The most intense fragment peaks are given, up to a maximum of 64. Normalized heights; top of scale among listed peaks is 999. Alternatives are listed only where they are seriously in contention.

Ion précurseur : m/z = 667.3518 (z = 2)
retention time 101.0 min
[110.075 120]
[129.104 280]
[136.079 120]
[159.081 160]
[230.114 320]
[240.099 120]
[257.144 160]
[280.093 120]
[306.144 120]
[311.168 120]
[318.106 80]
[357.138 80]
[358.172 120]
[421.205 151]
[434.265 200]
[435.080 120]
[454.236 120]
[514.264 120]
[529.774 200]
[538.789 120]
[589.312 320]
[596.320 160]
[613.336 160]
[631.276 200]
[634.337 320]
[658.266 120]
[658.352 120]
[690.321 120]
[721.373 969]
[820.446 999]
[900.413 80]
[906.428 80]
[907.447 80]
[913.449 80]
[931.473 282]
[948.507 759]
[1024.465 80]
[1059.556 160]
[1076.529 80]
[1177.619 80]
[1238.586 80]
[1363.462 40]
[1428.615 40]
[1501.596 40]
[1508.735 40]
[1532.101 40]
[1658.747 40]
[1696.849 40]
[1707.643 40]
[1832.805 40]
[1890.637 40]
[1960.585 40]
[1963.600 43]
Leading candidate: GVTQQVSAESSLK (prob. 0.99)
Chemical formula: C55H96N16O22 | Matched intensity: 65% | Backbone bonds with an ion: 7 of 12 | Residues whose order the peaks leave open: G1-V2, A8-E9, S10-K13
Annotation: y4 = 434.27, y6 = 634.34, y7 = 721.37, y8 = 820.45, y9 = 948.51, y10 2+ = 538.79, y11 = 1177.62, y11 2+ = 589.31, b5 = 514.26, b6 = 613.34, y9-NH3 = 931.47, y10-NH3 = 1059.56, y10-H2O 2+ = 529.77, b6-NH3 = 596.32, a2 = 129.10, precursor-H2O 2+ = 658.35, TQ internal = 230.11, TQQ internal = 358.17

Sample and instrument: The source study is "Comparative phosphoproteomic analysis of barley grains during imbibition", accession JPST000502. Peptides were produced with trypsin as the protease. What were the spectra measured on? TripleTOF 5600.